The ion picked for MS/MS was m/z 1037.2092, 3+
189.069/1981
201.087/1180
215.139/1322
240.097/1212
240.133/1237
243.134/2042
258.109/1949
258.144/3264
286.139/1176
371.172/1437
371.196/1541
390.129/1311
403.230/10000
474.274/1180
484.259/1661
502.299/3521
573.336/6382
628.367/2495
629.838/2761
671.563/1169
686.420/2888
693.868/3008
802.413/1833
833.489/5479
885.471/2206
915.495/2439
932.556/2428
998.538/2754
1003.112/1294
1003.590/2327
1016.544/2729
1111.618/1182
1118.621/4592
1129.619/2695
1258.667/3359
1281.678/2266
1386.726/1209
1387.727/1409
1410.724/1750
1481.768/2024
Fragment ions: 403.23: y4, 502.30: y5, 573.34: y6, 686.42: y7, 833.49: y8, 932.56: y9, 1003.59: y10, 1118.62: y11, 1281.68: y12, 1410.72: y13, 1481.77: y14, 189.07: b2, 802.41: b8, 915.50: b9, 1016.54: b10, 1129.62: b11, 1258.67: b12, 629.84: b12^2, 1386.73: b13, 693.87: b13^2, 258.14: y2-NH3, 371.17: b4-H2O, 484.26: b5-H2O, 998.54: b10-H2O, 1111.62: b11-H2O, 201.09: EA internal, 215.14: TI internal, 240.10: EQ-H2O internal, 243.13: LE internal, 258.11: EQ internal, 286.14: DAV internal, 1387.73: b13 13C
Putative peptide: MGVTIGKDITLEQLEAEYDAVFIAVGAQK - 99%
Mods: none | Theoretical neutral mass: 3108.6053 Da | Precursor mass error: +0.2 ppm | Bonds covered: 18 of 28 | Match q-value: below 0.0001 | Measured neutral mass: 3108.606 Da | Order not fixed by the main ion series: M1-G2, V3-D8, L14-E15, G26-K29

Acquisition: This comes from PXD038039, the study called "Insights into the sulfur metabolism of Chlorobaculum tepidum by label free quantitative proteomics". Species sampled: Chlorobaculum tepidum TLS. Sample details: material: whole cell lysate; time: 40 hours post incubation. The digesting enzyme was trypsin. Fragmentation by HCD.